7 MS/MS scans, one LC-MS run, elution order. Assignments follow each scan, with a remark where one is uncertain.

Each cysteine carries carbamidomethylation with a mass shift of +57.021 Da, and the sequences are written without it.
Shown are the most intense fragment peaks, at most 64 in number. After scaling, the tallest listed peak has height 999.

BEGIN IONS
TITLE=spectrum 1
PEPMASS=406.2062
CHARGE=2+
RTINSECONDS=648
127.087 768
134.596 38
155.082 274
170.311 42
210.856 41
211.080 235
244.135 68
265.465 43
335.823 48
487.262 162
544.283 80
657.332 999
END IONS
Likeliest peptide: GPP(ox)GPAGSR, probability 0.40 / something unlisted, probability 0.60
Fragment ions:
657.332 → y7
127.087 → a2
155.082 → b2
487.262 → y5
544.283 → y6
244.135 → y5 2+

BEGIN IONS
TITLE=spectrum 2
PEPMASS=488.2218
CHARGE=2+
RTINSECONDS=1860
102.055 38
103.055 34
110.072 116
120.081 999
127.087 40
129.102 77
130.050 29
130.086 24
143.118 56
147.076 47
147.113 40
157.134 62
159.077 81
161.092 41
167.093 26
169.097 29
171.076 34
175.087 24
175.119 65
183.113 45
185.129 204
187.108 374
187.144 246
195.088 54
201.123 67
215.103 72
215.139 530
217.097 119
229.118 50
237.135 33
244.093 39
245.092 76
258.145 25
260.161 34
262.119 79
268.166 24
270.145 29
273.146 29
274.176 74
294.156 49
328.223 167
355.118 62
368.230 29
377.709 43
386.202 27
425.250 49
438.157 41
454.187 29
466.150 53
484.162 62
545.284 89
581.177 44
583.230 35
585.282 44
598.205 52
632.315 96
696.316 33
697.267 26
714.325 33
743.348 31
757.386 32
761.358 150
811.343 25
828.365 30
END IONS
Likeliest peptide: FNECGHVL, probability 0.90
Calculated monoisotopic mass: 974.4280 Da
Residues the ladder does not order: H6-L8
Fragment ions:
120.081 → Imm-F
110.072 → Imm-H
262.119 → b2
245.092 → b2-NH3
355.118 → int. CGH
484.162 → int. ECGH
294.156 → int. GHV
425.250 → y4
585.282 → y5
102.055 → Imm-E
714.325 → y6
696.316 → y6-H2O
828.365 → y7
368.230 → y3
454.187 → int. CGHV
811.343 → y7-NH3

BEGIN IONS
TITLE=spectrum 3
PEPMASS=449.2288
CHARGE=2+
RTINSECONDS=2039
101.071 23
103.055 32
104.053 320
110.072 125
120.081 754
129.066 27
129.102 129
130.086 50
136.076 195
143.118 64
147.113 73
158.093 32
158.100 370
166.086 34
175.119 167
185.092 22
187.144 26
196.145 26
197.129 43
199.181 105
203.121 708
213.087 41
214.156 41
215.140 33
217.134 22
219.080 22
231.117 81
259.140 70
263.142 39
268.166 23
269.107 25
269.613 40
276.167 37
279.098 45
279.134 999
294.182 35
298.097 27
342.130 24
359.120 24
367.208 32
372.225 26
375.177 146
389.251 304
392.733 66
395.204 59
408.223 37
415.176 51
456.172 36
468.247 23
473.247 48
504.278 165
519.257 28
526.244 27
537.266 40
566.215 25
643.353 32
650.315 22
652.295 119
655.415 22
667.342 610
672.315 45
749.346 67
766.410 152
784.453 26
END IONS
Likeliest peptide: MVYDITR, probability 0.99
Calculated monoisotopic mass: 896.4426 Da
Residues the ladder does not order: none
Fragment ions:
203.121 → a2
667.342 → y5
104.053 → Imm-M
389.251 → y3
136.076 → Imm-Y
175.119 → y1
504.278 → y4
766.410 → y6
231.117 → b2
259.140 → y2-NH3
279.098 → int. YD
197.129 → int. IT-H2O
276.167 → y2
215.140 → int. IT
158.093 → y1-NH3
187.144 → int. IT-CO
372.225 → y3-NH3
650.315 → y5-NH3

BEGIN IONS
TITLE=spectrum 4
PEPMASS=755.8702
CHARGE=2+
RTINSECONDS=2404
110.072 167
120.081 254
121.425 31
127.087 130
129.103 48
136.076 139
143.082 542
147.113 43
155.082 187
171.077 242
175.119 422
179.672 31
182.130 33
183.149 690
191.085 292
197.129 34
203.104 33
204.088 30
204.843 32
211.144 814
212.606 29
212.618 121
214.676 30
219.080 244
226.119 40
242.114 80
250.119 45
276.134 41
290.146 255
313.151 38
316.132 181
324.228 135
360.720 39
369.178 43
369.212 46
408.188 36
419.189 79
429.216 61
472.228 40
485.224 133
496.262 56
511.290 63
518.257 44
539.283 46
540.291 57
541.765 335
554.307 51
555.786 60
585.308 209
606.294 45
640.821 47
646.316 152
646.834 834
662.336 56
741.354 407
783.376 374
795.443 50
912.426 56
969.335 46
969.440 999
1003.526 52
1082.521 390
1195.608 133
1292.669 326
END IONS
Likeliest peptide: SMPLIGEHQVEDR, probability 0.99
Calculated monoisotopic mass: 1509.7246 Da
Residues the ladder does not order: S1-M2
Fragment ions:
969.440 → y8
646.834 → y11 2+
211.144 → int. PL
183.149 → int. PL-CO
175.119 → y1
1082.521 → y9
783.376 → y6
541.765 → y9 2+
1292.669 → y11
191.085 → a2
290.146 → y2
219.080 → b2
316.132 → b3
110.072 → Imm-H
646.316 → y5
324.228 → int. PLI
485.224 → y8 2+
1195.608 → y10
419.189 → y3
429.216 → b4
912.426 → y7
518.257 → y4

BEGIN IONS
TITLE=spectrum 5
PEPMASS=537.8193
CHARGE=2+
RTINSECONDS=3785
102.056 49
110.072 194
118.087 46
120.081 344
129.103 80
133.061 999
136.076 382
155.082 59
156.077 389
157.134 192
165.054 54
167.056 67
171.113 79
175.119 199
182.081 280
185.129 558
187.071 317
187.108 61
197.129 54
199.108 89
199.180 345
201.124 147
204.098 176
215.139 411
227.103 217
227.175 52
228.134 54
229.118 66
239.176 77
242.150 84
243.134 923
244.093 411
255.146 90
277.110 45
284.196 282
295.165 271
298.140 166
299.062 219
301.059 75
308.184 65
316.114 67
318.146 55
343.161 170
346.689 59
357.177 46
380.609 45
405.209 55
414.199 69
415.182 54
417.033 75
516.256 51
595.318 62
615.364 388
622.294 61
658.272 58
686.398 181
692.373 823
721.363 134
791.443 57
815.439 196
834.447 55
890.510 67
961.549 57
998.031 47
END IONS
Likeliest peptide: IAVVPGYISR, probability 0.99
Calculated monoisotopic mass: 1073.6233 Da
Residues the ladder does not order: G6-S9
Fragment ions:
692.373 → y6
185.129 → b2
136.076 → Imm-Y
284.196 → b3
175.119 → y1
157.134 → a2
890.510 → y8
595.318 → y5
346.689 → y6 2+
961.549 → y9
791.443 → y7
318.146 → int. PGY

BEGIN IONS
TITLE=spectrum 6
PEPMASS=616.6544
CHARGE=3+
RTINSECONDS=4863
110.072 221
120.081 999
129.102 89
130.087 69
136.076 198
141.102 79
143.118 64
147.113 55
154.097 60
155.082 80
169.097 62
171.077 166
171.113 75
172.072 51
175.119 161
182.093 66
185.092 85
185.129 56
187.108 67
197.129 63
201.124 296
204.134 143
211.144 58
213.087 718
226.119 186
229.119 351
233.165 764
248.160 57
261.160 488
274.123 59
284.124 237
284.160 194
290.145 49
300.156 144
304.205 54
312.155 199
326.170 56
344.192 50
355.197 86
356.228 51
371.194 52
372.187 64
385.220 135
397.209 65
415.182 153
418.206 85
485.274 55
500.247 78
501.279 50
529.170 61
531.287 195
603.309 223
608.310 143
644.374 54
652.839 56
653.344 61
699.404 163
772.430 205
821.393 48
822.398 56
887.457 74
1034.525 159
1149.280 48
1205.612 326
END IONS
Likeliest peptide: IFAPDVPQMHVIDHTK, probability 0.90
Calculated monoisotopic mass: 1846.9400 Da
Residues the ladder does not order: I1-F2, A3-D5, P7-I12
Fragment ions:
120.081 → Imm-F
233.165 → a2
261.160 → b2
1205.612 → y10
284.124 → int. APD
603.309 → y10 2+
110.072 → Imm-H
312.155 → int. PDV
385.220 → y3
129.102 → y1-H2O
500.247 → y4
130.087 → y1-NH3
653.344 → y11 2+ M+1
248.160 → y2
652.839 → y11 2+
147.113 → y1
304.205 → a3

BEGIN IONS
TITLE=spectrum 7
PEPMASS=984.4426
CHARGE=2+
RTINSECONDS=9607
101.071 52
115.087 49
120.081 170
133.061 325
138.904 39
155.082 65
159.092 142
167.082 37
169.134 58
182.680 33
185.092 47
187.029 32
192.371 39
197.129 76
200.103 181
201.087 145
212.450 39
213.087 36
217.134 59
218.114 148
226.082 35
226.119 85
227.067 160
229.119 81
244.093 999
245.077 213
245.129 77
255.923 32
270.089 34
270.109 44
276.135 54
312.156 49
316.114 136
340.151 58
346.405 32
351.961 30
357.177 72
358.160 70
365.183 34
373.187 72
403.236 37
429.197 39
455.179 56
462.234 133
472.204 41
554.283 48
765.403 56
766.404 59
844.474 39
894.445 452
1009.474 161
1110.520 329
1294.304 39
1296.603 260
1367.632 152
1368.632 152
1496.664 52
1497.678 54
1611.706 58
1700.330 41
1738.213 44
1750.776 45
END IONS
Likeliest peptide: DQLDEAWTDERFPFQA, probability 0.99
Calculated monoisotopic mass: 1966.8697 Da
Residues the ladder does not order: D1-Q2, R11-F12, Q15-A16
Fragment ions:
244.093 → b2
894.445 → y7
1110.520 → y9
1296.603 → y10
245.077 → int. DE
200.103 → y2-H2O
120.081 → Imm-F
1009.474 → y8
227.067 → b2-NH3
1368.632 → y11 M+1
1367.632 → y11
218.114 → y2
201.087 → y2-NH3
159.092 → Imm-W
316.114 → int. DEA
462.234 → y4
229.119 → int. LD
245.129 → int. FP
357.177 → b3
373.187 → int. PFQ
358.160 → int. LDE
217.134 → int. FP-CO
1611.706 → y13
340.151 → b3-NH3
455.179 → b4-NH3
765.403 → y6
276.135 → int. FQ
101.071 → Imm-Q
1750.776 → b14
472.204 → b4
429.197 → int. LDEA
226.082 → b2-H2O
365.183 → y3

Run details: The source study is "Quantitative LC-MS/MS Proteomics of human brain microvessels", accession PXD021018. The analysed material came from Homo sapiens. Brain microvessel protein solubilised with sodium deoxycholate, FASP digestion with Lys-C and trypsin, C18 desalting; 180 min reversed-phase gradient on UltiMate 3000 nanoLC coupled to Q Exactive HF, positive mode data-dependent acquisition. The sample: material: brain microvessels; extract: tryptic peptides (FASP). Proteolysis was carried out with trypsin. MS instrument: Q Exactive HF | fragmentation: HCD.